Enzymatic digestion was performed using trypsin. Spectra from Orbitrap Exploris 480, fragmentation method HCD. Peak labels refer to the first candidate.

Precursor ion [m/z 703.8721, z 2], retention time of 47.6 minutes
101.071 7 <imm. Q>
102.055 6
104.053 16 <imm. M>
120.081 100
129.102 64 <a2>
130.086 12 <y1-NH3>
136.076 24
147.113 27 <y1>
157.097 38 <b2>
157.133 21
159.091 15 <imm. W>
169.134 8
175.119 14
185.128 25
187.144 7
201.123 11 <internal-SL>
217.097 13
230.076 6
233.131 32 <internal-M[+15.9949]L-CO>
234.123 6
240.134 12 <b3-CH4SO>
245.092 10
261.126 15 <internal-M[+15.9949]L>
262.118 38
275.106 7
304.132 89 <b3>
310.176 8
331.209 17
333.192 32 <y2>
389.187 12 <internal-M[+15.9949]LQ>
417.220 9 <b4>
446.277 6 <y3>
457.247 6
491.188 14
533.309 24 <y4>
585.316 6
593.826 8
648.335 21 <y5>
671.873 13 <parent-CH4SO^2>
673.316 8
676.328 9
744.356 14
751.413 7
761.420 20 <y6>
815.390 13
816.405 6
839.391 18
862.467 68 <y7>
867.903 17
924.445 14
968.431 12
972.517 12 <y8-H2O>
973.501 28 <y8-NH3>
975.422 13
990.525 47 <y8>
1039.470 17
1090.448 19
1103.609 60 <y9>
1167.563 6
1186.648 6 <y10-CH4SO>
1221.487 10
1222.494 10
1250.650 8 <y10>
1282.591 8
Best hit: GVM[+15.9949]LQTLDSLWK
Confidence: secure
PTMs: oxidation on M3
Elemental formula: C63H103N15O19S
Calculated monoisotopic mass: 1405.7275 Da
Precursor mass error: +1.5 ppm
Share of listed intensity explained: 56%
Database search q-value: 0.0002
Order not shown by the fragments: G1-V2